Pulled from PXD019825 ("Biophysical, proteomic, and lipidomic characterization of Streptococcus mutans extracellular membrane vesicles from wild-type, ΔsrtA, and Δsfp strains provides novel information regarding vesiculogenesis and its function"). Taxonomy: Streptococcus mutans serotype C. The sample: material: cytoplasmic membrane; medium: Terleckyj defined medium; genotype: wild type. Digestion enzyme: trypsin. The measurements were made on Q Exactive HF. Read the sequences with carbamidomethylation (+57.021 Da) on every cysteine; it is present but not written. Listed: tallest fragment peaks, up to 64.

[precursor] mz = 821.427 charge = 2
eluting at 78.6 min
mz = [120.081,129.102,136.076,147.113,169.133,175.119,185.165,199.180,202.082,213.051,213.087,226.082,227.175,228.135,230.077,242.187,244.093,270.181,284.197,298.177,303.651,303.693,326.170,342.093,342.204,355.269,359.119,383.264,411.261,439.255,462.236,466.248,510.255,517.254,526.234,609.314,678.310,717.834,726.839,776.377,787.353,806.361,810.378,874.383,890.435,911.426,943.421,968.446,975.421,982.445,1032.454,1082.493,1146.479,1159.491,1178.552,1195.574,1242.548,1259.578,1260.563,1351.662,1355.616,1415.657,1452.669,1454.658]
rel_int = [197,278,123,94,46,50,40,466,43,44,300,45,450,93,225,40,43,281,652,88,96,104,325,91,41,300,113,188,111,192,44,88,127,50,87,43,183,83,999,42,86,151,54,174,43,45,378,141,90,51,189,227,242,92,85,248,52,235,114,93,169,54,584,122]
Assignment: ILGVLNGTSNFMM[Oxidation]TK [50%]; ILGVLNGTSNFM[Oxidation]MTK [40%]
Localization is not certain.
Taxon: Streptococcus mutans
What each peak is (first sequence):
- 147.113: y(1) +K
- 526.234: y(4) +MM[Oxidation]T
- 787.353: y(6) +NF
- 874.383: y(7) +S
- 975.421: y(8) +T
- 1032.454: y(9) +G
- 1146.479: y(10) +N
- 1259.578: y(11) +L
- 1415.657: y(13) +GV
- 227.175: b(2) +IL
- 284.197: b(3) +G
- 383.264: b(4) +V
- 129.102: y(1)-H2O
- 462.236: y(4)-CH4SO
- 810.378: y(7)-CH4SO
- 911.426: y(8)-CH4SO
- 968.446: y(9)-CH4SO
- 1082.493: y(10)-CH4SO
- 1195.574: y(11)-CH4SO
- 1242.548: y(11)-NH3
- 1351.662: y(13)-CH4SO
- 199.180: a(2)
- 355.269: a(4)
- 270.181: internal LGV
- 120.081: F immonium